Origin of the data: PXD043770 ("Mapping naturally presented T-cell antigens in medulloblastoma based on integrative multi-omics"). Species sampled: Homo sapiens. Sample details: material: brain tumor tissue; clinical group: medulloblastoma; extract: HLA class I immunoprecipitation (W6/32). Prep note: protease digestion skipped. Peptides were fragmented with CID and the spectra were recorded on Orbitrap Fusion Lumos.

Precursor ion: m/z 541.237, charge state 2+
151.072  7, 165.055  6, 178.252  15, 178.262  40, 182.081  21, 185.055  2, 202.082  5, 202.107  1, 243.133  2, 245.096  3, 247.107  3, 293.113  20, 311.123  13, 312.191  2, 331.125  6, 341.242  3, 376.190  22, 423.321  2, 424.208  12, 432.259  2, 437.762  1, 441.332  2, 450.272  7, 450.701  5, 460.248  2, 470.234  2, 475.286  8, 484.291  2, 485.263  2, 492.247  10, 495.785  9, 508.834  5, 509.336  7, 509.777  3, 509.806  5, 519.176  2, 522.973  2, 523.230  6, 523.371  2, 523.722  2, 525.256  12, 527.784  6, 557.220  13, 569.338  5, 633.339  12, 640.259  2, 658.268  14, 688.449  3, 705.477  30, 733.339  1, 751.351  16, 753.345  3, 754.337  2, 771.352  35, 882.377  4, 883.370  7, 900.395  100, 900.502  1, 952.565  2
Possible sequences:
- NSEPETLEY, 99%
Mods: none
Molecular formula: C46H68N10O20
Calculated mass: 1080.4611 Da
Share of listed intensity explained: 54%
Cleavages seen: 6 of 8
Protein match: Diacylglycerol kinase delta (DGKD, Q16760)
Stretches of unproven order: N1-S2, P4-E5
Fragment matches: 182.081 = y1, 311.123 = y2, 424.208 = y3, 525.256 = y4, 751.351 = y6, 202.082 = b2, 331.125 = b3, 557.220 = b5, 658.268 = b6, 771.352 = b7, 900.395 = b8, 293.113 = y2-18, 733.339 = y6-18, 185.055 = b2-17, 640.259 = b6-18, 753.345 = b7-18, 882.377 = b8-18, 883.370 = b8-17, 243.133 = int LE